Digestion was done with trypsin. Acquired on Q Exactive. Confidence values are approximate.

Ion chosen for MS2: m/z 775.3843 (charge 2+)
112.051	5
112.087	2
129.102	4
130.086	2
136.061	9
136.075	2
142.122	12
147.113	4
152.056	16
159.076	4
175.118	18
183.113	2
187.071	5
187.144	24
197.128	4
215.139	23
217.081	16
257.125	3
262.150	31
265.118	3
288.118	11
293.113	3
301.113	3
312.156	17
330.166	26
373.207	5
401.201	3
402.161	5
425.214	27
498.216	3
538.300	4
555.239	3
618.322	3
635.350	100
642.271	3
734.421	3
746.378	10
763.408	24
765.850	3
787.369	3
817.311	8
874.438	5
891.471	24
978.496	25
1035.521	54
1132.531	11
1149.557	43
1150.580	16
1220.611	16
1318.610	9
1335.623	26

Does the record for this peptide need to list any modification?
The answer is no.

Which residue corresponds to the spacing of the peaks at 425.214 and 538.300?
Between the peaks lies a gap of 113.086, matching leucine or isoleucine (L/I), for which the residue mass is 113.084.

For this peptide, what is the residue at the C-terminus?
Arginine, symbol R.

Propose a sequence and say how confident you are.
- ITDANGSQQPLYSR	99%

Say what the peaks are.
- 635.350: y5
- 1035.521: y9
- 1149.557: y10
- 262.150: y2
- 425.214: y3
- 1335.623: y12
- 330.166: b3
- 978.496: y8
- 187.144: a2
- 891.471: y7
- 763.408: y6
- 215.139: b2
- 175.118: y1
- 312.156: b3-H2O
- 1220.611: y11
- 217.081: int(TD)
- 288.118: int(TDA)
- 1132.531: y10-NH3
- 746.378: y6-NH3
- 1318.610: y12-NH3
- 402.161: int(TDAN)
- 187.071: int(DA)
- 874.438: y7-NH3
- 373.207: a4
- 538.300: y4
- 159.076: int(DA-CO)
- 197.128: b2-H2O
- 555.239: b6-NH3
- 642.271: b7-NH3
- 301.113: int(DAN)
- 618.322: y5-NH3
- 498.216: b5-NH3
- 401.201: b4
- 257.125: int(QQ)
- 136.075: immonium Y
- 112.087: immonium R-NH3

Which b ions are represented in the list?
b2, b3 and b4.

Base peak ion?
The signal at m/z 635.350 corresponds to y5, namely the last 5 residues (PLYSR), charge 1+.